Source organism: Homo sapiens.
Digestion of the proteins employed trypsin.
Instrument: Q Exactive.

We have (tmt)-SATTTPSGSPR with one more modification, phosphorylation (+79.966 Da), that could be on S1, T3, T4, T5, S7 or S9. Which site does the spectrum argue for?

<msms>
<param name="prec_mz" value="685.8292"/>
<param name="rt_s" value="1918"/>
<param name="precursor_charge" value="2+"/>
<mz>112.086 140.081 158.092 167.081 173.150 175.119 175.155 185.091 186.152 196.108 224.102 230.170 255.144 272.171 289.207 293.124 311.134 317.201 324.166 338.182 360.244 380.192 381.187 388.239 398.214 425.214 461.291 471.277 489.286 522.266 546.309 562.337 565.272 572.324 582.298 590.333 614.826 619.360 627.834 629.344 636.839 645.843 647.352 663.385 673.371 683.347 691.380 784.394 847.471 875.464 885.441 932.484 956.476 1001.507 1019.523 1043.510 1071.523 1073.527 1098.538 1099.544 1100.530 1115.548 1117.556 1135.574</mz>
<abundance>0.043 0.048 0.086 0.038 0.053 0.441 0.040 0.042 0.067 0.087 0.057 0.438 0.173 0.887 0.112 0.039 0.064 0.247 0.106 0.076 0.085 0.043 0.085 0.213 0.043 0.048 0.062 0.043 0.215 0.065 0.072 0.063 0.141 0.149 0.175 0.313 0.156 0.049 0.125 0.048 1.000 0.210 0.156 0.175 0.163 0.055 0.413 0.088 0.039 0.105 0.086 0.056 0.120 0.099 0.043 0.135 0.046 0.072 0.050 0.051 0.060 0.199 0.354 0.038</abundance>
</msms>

The peptide is (tmt)-SATTTPSGS(ph)PR; the site is S9. On the basis of b7 at 875.464 and b8 at 932.484, the site that fits is S9, not S7. Putting the modification on S9 matches b5 at 691.380, b7 at 875.464 and b8 at 932.484; putting it on T5 does not. S9 fits b4 at 590.333, b5 at 691.380 and b7 at 875.464; the alternative, T4, fails to.

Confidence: confident
Labelled peaks: 112.086 -> R-NH3 immonium; 158.092 -> y1-NH3; 167.081 -> int. PS-H2O; 175.119 -> y1; 185.091 -> int. PS; 230.170 -> tag ion; 255.144 -> y2-NH3; 272.171 -> y2; 289.207 -> a1; 317.201 -> b1; 360.244 -> a2; 388.239 -> b2; 398.214 -> y4-H3PO4; 461.291 -> a3; 471.277 -> b3-H2O; 489.286 -> b3; 562.337 -> a4; 572.324 -> b4-H2O; 582.298 -> y6-H3PO4; 590.333 -> b4; 636.839 -> prec-H3PO4++; 663.385 -> a5; 673.371 -> b5-H2O; 683.347 -> y7-H3PO4; 691.380 -> b5; 784.394 -> y8-H3PO4; 847.471 -> a7; 875.464 -> b7; 885.441 -> y9-H3PO4; 932.484 -> b8; 956.476 -> y10-H3PO4; 1001.507 -> b9-H3PO4